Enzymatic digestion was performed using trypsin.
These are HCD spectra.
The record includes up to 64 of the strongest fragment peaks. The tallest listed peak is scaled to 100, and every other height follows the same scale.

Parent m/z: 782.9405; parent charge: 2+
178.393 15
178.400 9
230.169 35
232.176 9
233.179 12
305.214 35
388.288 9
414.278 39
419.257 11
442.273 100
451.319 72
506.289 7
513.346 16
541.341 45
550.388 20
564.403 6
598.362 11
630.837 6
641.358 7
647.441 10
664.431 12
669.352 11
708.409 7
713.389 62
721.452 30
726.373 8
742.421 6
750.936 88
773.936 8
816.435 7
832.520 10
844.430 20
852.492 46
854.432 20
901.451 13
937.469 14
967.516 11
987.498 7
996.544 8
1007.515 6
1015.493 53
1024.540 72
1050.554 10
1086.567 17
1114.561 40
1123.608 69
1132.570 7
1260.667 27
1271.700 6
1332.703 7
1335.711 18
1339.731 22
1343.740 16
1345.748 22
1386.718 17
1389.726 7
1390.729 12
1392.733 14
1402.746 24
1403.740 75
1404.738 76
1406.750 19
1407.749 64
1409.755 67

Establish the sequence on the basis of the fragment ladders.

The precursor appears at m/z 782.9405 with charge 2+; its neutral mass is 1563.866 Da.

The y series goes from the C-terminus, and its starting value is water plus a proton (19.018):
y1 451.319: +432.301 = K(+304.21)
y2 550.388: +99.069 = V
y3 664.431: +114.043 = N
y4 721.452: +57.021 = G
y5 852.492: +131.040 = M
y6 967.516: +115.024 = D
y7 1024.540: +57.024 = G
y8 1123.608: +99.068 = V
From: last y ion; to: whole peptide (MH+); difference: 441.27 = H with the terminal +304.21

For the b series, read from the N-terminus and start from a proton (1.007):
b1 442.273: +441.266 = H with the terminal +304.21
b2 541.341: +99.068 = V
b3 598.362: +57.021 = G
b4 713.389: +115.027 = D
b5 844.430: +131.041 = M
b6 901.451: +57.021 = G
b7 1015.493: +114.042 = N
b8 1114.561: +99.068 = V
From the last b ion to the whole peptide (MH+ - H2O): 432.30 = K(+304.21)

The assignment is [TMTpro]-HVGDMGNVK[TMTpro], and calculation gives its mass as 1563.869 Da.

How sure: 0.99
Explained peaks:
m/z 442.273: b1
m/z 1024.540: y7
m/z 451.319: y1
m/z 1123.608: y8
m/z 713.389: b4
m/z 1015.493: b7
m/z 852.492: y5
m/z 541.341: b2
m/z 1114.561: b8
m/z 414.278: a1
m/z 305.214: tag ion
m/z 721.452: y4
m/z 844.430: b5
m/z 550.388: y2
m/z 1086.567: a8
m/z 513.346: a2
m/z 901.451: b6
m/z 664.431: y3
m/z 967.516: y6
m/z 598.362: b3
m/z 773.936: precursor-H2O^2
m/z 987.498: a7
m/z 816.435: a5
m/z 1007.515: y7-NH3